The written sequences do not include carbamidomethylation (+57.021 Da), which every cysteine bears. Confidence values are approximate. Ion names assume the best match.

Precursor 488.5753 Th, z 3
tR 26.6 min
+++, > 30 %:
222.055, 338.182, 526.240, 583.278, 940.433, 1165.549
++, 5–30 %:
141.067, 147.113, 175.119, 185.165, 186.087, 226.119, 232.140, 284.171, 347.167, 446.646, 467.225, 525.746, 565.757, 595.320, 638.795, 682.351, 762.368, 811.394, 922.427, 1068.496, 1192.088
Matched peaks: 175.119 y1, 186.087 GQ internal, 226.119 QP internal, 338.182 y2, 467.225 y3, 525.746 y8-H2O++, 526.240 y8-NH3++, 583.278 y9++, 595.320 y4, 638.795 y10-NH3++, 682.351 y5, 811.394 y6, 922.427 y7-H2O, 940.433 y7, 1068.496 y8, 1165.549 y9
Putative peptide: IGQPQEESKEYR - 99%
PTMs: none
Calculated monoisotopic mass: 1462.7052 Da
Precursor mass error: -0.8 ppm
Share of listed intensity explained: 65%
Backbone bonds with an ion: 9 of 11
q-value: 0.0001
Source protein: MBD domain-containing protein (KK1_047037, A0A151QPT3)
Position in protein: 217-228
Taxon: Cajanus cajan

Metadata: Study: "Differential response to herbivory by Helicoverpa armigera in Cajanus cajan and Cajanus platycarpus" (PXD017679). Sample species: Cajanus cajan. Sample details: material: leaf. Proteolysis: trypsin. Measurements were performed with Q Exactive HF as the instrument.